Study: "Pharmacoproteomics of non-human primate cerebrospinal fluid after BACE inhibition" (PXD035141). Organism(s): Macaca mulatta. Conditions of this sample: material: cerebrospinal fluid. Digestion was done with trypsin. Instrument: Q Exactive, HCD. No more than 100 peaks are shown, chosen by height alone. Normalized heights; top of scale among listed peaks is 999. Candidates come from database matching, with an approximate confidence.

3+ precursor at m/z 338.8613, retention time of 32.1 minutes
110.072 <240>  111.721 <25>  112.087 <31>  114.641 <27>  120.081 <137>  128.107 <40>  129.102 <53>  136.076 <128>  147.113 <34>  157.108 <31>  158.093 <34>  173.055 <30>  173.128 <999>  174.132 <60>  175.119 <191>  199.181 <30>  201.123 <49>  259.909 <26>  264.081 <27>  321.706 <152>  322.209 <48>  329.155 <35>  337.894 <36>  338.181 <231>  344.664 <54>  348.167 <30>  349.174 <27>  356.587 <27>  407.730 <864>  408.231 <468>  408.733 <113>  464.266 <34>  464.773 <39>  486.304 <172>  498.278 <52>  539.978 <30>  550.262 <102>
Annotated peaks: 175.119 y(1) +R, 486.304 y(4) +PTL, 321.706 y(5)(2+) +R, 407.730 y(7)(2+) +GD, 201.123 b(2) +SL, 157.108 y(1)-H2O, 158.093 y(1)-NH3, 173.128 a(2), 173.055 internal-GD, 329.155 internal-GDR, 112.087 imm R-NH3, 174.132 a(2) M+1, 322.209 y(5)(2+) M+1, 408.231 y(7)(2+) M+1, 408.733 y(7)(2+) M+2
First choice: SLGDRPTLR (very strong)
Molecular formula: C42H75N15O14
Calculated monoisotopic mass: 1013.5618 Da
Error: +0.3 ppm